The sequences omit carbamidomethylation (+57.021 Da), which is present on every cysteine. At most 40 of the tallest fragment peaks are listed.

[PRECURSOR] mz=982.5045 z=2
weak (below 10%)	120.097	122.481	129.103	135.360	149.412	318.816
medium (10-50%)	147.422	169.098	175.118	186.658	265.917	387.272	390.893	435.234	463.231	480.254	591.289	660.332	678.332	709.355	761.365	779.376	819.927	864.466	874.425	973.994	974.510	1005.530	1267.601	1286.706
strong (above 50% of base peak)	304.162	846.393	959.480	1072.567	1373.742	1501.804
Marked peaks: 175.12 (y1+); 304.16 (y2+); 435.23 (a4+); 463.23 (b4+); 480.25 (internal LTHQ); 591.29 (b5+); 660.33 (y6+); 678.33 (b6+); 761.37 (b7-H2O+); 779.38 (b7+); 819.93 (y15++); 846.39 (y8+); 874.43 (b8-H2O+); 959.48 (y9+); 973.99 (precursor-NH3++); 1005.53 (b9+); 1072.57 (y10+); 1286.71 (y12+); 1373.74 (y13+); 1501.80 (y14+)
Top candidate: (pyro)-QLTHQSTLLLGELAGDER, 0.99
Modified residues: cyclisation to pyroglutamate on the N-terminus
Molecular formula: C84H138N24O30
Bonds covered: 11 of 17
Species: Trichoplusia ni

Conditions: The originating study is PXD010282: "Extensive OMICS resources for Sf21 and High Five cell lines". Species in the dataset: Spodoptera frugiperda and Trichoplusia ni. Conditions of this sample: strain: High Five; material: cells; extract: tryptic peptides, high pH reversed-phase prefractionated; method: MaxQuant Andromeda peak list, HCD FTMS. Proteolysis was carried out with trypsin. Fragment m/z values are singly charged equivalents where a charge could be assigned, and as recorded otherwise.